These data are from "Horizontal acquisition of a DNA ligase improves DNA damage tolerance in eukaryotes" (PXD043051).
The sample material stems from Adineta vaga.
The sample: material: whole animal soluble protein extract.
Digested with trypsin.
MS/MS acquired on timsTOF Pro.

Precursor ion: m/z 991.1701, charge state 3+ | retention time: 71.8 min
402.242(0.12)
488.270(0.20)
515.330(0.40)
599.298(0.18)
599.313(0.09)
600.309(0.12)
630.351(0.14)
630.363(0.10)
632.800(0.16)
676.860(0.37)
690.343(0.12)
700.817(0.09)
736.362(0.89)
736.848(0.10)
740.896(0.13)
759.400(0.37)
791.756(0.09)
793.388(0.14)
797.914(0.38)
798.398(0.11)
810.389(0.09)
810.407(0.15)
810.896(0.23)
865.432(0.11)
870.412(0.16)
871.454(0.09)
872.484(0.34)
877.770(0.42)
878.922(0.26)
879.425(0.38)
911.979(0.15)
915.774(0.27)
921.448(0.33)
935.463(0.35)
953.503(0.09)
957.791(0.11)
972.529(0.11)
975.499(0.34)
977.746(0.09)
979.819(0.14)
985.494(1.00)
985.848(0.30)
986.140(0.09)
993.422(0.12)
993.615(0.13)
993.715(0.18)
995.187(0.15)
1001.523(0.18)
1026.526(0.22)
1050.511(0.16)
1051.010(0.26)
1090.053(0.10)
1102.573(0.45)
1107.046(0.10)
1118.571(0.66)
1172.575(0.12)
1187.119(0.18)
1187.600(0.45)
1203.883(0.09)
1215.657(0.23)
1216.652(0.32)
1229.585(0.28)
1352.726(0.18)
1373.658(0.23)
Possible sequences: {"LIDEQHGQTQNINQHLTELEDILNR": "near certain"}
Precursor mass error: +3.0 ppm | Explained intensity: 65% | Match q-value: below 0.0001 | Measured neutral mass: 2970.488 Da | Residues whose order the peaks leave open: D3-Q5, Q10-N11, L23-R25
Fragment annotation: precursor-NH3+++ (985.494) | b6 (736.362) | y19++ (1118.571) | y9 (1102.573) | y4 (515.330) | y13++ (797.914) | b15++ M+1 (879.425) | y11++ (676.860) | y6 (759.400) | b16++ (935.463) | y7 (872.484) | y16++ (975.499) | b8 (921.448) | y10 M+1 (1216.652) | y23+++ (915.774) | b18++ M+1 (1051.010) | b15++ (878.922) | y10 (1215.657) | y11 (1352.726) | y8 (1001.523) | b5 (599.298) | y20++ (1187.119) | b11++ (632.800) | b18++ (1050.511) | b15-NH3++ (870.412) | y5 (630.351) | b7 (793.388) | y12++ (740.896) | y3 (402.242) | y18++ (1090.053) | b19++ (1107.046) | b14++ (810.389)